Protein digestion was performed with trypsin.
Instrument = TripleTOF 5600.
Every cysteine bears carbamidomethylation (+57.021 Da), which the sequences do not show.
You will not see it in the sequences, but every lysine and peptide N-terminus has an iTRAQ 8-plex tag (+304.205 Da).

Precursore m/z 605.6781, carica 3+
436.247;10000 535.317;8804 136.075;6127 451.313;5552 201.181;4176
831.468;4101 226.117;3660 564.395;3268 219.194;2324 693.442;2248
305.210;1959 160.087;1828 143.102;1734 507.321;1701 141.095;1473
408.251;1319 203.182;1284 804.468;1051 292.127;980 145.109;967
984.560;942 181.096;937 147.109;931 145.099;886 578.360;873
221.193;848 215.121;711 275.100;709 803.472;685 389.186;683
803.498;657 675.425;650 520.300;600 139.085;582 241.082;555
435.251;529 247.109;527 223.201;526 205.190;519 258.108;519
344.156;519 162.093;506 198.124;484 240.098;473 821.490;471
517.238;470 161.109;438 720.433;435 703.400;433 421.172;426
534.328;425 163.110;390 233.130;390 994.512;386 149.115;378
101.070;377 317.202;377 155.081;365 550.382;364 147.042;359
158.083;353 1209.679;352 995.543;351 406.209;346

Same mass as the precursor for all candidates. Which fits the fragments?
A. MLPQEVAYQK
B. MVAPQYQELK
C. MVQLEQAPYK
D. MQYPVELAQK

B fits best. Matched b and y ions: 2 for A, 10 for B, 4 for C and 2 for D.

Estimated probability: 99%
Peak identities: 101.07 (immonium Q) | 136.08 (immonium Y) | 198.12 (int PQ-CO) | 226.12 (int PQ) | 240.10 (int QE-H2O) | 258.11 (int QE) | 292.13 (int QY) | 305.21 (intact tag) | 408.25 (a1) | 436.25 (b1) | 451.31 (y1) | 507.32 (a2) | 517.24 (int PQYQ) | 535.32 (b2) | 564.40 (y2) | 578.36 (a3) | 675.43 (y3-H2O) | 693.44 (y3) | 703.40 (b4) | 803.50 (y4-H2O) | 804.47 (y4-NH3) | 821.49 (y4) | 831.47 (b5) | 984.56 (y5) | 994.51 (b6) | 1209.68 (y7)